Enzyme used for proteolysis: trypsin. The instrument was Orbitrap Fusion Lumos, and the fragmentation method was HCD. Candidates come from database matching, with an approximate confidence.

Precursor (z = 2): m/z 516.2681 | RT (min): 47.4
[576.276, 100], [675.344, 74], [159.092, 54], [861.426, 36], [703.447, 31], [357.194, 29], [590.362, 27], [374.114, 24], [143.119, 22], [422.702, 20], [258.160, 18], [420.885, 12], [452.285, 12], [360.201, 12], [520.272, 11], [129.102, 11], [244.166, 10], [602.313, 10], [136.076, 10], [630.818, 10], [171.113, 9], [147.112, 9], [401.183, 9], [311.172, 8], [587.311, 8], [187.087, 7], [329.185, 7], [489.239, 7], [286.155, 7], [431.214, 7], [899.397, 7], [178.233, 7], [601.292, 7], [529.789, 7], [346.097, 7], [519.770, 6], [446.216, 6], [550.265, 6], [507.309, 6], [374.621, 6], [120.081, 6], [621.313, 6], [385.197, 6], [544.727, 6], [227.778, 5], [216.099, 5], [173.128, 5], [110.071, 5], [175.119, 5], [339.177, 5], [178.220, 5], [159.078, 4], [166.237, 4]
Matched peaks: [(143.12, "a2"), (159.09, "immonium W"), (171.11, "b2"), (175.12, "y1"), (286.16, "y2-17"), (339.18, "b3-18"), (357.19, "b3"), (360.20, "y3"), (422.70, "y7-17^2"), (431.21, "y7^2"), (489.24, "y4"), (576.28, "y5"), (675.34, "y6"), (861.43, "y7")]
Interpretation: GLWVSEGQR 0.99
Chemical formula: C45H70N14O14 | Monoisotopic mass: 1030.5196 Da | Mass error: +2.0 ppm | Intensity explained: 52% | Backbone bonds with an ion: 6 of 8 | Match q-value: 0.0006